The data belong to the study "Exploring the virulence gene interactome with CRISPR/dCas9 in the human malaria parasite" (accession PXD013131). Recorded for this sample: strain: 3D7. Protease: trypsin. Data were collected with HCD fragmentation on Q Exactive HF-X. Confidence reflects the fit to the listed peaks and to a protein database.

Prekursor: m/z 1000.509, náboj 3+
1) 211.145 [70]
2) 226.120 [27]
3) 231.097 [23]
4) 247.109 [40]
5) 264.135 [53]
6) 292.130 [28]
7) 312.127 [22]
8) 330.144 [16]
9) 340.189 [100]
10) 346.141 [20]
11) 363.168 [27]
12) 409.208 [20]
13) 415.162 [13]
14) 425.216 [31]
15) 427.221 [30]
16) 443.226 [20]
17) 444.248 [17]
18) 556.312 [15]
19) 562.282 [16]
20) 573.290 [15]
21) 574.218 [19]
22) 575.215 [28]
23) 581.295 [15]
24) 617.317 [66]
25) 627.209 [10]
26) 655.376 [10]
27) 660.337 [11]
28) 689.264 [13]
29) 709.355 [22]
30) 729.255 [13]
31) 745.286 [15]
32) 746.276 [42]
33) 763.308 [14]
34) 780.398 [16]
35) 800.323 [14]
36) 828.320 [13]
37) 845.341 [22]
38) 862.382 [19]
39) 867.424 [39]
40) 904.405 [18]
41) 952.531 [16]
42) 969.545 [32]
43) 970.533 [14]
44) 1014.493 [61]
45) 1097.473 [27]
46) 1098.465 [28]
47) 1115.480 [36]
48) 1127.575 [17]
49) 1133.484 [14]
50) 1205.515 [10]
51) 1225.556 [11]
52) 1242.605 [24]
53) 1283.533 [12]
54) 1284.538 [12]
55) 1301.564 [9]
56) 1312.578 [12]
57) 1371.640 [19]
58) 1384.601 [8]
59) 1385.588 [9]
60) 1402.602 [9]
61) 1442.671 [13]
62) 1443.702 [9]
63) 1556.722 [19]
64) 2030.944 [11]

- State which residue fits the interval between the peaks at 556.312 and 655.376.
  Subtraction gives 99.064, which matches the residue mass of valine (V) (99.068).

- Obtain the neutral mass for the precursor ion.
  The m/z less the proton mass (1.00728), all multiplied by 3, is 2998.505 Da.

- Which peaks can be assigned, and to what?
  1014.493 = y9+, 867.424 = y8+, 969.545 = b9+, 425.216 = b4-H2O+, 1242.605 = y11+, 312.127 = b3-H2O+, 709.355 = y6+, 443.226 = b4+, 1371.640 = y12+, 1556.722 = y14+, 1127.575 = y10+, 562.282 = y5+, 330.144 = b3+, 780.398 = y7+, 556.312 = b5+, 1442.671 = y13+, 1225.556 = y11-NH3+, 2030.944 = y18+, 660.337 = internal-PTYLNA, 655.376 = b6+

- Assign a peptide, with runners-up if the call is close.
  NNTIIVTNVPTYLNAEDIFSAFQETGK (confident)

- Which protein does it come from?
  RNA-binding protein, putative (PF3D7_0929200, C0H570), residues 211 to 237.